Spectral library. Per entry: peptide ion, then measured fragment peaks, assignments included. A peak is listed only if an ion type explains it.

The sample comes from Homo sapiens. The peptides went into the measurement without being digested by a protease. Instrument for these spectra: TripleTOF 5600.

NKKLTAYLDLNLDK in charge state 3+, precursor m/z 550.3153
136.08:424 Imm-Y; 147.12:70 y1;
262.14:126 y2; 375.23:74 y3;
456.25:83 int LDLN; 466.79:92 b8++;
484.32:134 b4; 489.26:216 y4;
524.30:138 b9++; 602.35:540 y5;
656.41:124 b6; 717.38:1000 y6;
813.45:97 y7-NH3; 819.47:478 b7;
830.46:545 y7; 932.55:71 b8;
993.52:78 y8; 1165.61:97 y10
Confidence: 0.99

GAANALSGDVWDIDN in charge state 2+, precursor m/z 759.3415
230.08:410 y2-H2O; 248.09:1000 y2;
361.17:430 y3; 368.16:533 b5-NH3;
373.17:309 int LSGD; 385.18:621 b5;
481.24:389 b6-NH3; 498.27:326 b6;
568.26:352 b7-NH3; 585.30:286 b7;
662.28:279 y5; 740.33:216 b9-NH3;
757.34:217 b9; 838.39:224 b10-H2O;
839.37:523 b10-NH3; 856.42:451 b10;
1002.41:238 y9-H2O; 1157.52:919 b12;
1270.59:173 b13
Confidence: 0.99

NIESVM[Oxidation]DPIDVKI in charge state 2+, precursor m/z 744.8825
200.14:1000 a2; 228.14:473 b2;
260.20:316 y2; 359.27:182 y3;
543.28:157 b5; 684.43:204 y6;
799.46:166 y7; 946.49:194 y8;
1045.56:153 y9; 1130.50:223 b10;
1132.59:469 y10; 1197.63:337 y11-CH4SO;
1212.54:166 b11-NH3; 1229.57:243 b11;
1261.63:534 y11; 1374.70:181 y12
Confidence: 0.99